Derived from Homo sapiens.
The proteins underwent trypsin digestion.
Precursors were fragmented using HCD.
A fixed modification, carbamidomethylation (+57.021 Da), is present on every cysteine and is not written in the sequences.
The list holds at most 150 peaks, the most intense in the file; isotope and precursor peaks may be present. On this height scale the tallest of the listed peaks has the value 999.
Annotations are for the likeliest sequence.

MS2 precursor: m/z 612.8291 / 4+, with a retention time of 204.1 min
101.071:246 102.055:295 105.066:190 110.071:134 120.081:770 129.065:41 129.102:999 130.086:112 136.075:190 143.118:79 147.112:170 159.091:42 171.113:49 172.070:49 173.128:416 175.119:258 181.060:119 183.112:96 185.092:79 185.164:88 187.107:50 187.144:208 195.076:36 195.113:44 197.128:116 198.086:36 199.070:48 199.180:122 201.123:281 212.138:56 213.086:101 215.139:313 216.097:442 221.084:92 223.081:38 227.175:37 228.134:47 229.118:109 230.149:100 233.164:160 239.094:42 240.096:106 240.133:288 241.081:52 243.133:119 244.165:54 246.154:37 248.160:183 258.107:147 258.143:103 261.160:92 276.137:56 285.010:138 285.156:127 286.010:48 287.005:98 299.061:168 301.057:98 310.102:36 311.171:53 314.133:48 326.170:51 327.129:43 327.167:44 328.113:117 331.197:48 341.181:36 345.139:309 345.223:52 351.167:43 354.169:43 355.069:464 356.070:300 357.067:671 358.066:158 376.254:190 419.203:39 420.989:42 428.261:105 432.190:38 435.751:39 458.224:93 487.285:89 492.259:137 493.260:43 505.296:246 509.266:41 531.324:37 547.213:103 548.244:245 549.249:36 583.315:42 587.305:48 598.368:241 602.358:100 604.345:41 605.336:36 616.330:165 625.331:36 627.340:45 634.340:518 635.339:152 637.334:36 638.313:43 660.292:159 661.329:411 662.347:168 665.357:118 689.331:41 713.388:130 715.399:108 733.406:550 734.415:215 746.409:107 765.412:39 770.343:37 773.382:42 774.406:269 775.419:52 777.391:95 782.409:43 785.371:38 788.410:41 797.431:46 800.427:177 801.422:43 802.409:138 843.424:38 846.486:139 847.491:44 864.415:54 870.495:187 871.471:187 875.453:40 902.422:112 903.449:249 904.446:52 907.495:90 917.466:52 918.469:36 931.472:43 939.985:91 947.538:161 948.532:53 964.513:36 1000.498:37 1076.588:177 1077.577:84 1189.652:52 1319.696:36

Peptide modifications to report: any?
Yes: oxidation on M9.

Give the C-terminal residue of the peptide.
Residue: lysine (K).

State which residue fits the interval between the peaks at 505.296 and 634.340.
The step is 129.044; glutamate (E) has residue mass 129.043 and matches it.

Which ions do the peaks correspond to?
101.07  immonium Q
102.06  immonium E
129.10  y1-H2O
130.09  y1-NH3
147.11  y1
173.13  a2
183.11  b2-H2O
201.12  b2
230.15  y2-H2O
248.16  y2
285.16  internal IGN
311.17  b3-H2O
327.13  internal SQE-H2O
345.14  internal SQE
376.25  y3
432.19  internal GNLM[+15.9949]
458.22  b4
487.29  y4-H2O
505.30  y4
616.33  y5-H2O
634.34  y5
635.34  y5 isotope
715.40  y6-H2O
733.41  y6
734.42  y6 isotope
788.41  y13-H2O^2
846.49  y7
847.49  y7 isotope
947.54  y8
1076.59  y9
1189.65  y10

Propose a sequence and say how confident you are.
1) ISQEIGNLM[+15.9949]KEIETLVEEKTK (confidence 99%)

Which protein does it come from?
Prolyl 3-hydroxylase 1 (P3H1, Q32P28), residues 417 to 437.

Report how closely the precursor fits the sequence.
m/z calculated: 612.8280. Resulting error: +1.8 ppm.